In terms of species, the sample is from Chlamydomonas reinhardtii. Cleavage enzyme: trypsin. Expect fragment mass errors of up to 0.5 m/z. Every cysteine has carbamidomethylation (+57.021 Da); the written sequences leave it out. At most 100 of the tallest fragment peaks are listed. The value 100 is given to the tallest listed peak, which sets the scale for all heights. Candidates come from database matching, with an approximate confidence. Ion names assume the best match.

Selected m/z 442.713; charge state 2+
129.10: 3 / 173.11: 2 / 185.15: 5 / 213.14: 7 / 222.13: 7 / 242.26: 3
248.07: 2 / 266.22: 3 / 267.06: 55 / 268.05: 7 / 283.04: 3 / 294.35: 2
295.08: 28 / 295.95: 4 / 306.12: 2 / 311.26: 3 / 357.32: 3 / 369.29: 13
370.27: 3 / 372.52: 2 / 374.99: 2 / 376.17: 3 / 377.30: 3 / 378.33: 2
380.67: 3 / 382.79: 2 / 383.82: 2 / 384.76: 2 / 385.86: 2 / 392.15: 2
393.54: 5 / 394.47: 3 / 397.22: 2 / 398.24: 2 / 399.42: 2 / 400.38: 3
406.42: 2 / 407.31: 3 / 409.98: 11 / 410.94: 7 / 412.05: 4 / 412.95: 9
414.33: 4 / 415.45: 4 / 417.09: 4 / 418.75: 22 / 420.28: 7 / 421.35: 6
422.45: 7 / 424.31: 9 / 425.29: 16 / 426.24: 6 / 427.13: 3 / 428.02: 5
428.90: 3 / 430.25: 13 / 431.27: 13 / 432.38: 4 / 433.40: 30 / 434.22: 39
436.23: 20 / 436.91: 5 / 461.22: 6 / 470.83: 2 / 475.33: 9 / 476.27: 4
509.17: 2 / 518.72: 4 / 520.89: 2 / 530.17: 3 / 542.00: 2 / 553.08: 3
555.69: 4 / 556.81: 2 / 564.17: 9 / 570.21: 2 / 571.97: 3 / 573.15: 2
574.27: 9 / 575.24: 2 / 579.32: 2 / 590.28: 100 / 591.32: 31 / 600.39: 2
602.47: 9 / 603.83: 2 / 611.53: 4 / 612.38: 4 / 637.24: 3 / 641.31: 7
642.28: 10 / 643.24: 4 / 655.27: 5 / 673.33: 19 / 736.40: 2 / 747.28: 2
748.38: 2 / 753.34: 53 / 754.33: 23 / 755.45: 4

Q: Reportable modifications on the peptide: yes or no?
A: Modifications to report: none.

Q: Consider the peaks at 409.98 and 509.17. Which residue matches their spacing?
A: The gap is 99.19, which matches valine (V), residue mass 99.07.

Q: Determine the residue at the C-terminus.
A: Residue: lysine (K).

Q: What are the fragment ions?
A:
mz,ion
129.10,y1-H2O+
248.07,y2+
267.06,a2+
295.08,b2+
376.17,y3+
392.15,b3-H2O+
409.98,b3+
433.40,parent-H2O++
475.33,y4+
476.27,y4+ iso1
509.17,b4+
590.28,y5+
591.32,y5+ iso1
637.24,b5+
753.34,y6+
754.33,y6+ iso1

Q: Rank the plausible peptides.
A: MYDVQTK
Estimated confidence: 98%

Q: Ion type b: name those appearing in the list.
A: b2, b3, b4 and b5.

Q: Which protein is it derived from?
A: Large ribosomal subunit protein uL23c (CHLRE_06g282500v5, A8J239), residues 107 to 113.